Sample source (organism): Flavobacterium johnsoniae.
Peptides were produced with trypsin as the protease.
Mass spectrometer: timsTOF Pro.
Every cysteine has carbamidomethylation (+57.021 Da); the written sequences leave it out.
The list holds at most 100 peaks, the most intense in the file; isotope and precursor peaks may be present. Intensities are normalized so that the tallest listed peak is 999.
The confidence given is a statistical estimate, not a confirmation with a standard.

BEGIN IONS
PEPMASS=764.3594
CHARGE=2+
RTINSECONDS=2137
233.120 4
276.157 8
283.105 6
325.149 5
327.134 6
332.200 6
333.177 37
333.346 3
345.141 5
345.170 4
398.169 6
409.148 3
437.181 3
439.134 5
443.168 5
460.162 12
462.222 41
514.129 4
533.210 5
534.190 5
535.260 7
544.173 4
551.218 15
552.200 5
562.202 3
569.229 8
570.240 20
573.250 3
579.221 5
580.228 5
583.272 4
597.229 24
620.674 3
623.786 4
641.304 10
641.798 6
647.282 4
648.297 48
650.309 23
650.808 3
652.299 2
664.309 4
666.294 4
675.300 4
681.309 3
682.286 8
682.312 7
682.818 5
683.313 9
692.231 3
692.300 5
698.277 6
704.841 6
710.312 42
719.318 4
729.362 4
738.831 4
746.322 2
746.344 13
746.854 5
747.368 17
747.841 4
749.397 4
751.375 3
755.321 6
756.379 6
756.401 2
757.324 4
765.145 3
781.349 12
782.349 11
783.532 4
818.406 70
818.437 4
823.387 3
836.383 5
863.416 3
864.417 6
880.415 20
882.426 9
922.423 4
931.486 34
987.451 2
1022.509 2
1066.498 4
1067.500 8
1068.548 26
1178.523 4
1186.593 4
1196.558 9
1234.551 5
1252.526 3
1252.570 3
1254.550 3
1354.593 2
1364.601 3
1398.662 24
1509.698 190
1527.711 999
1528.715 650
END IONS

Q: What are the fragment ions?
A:
y_2: 276.157
y_3: 333.177
y_4: 462.222
y_5: 648.297
y_6: 747.368
y_7: 818.406
y_8: 931.486
y_9: 1068.548
y_12: 1398.662
b_3: 345.141
b_4: 460.162
b_5: 597.229
b_6: 710.312
b_7: 781.349
b_8: 880.415
b_9: 1066.498
b_11: 1252.570
y_6-H2O: 729.362
b_3-H2O: 327.134
b_5-H2O: 579.221
b_6-H2O: 692.300
b_10-NH3: 1178.523
b_11-H2O: 1234.551
a_5: 569.229
a_6: 682.312
precursor: 1527.711
b_7 13C: 782.349
precursor 13C: 1528.715

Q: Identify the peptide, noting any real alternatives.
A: ETNDHIAVWEGEK (near certain)

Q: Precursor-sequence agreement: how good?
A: Against the calculated m/z of 764.3573, the error is +2.7 ppm.

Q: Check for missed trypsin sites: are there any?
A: No.

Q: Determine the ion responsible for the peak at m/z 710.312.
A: Peak m/z 710.312 -> b_6: the first 6 residues (ETNDHI), charge 1+.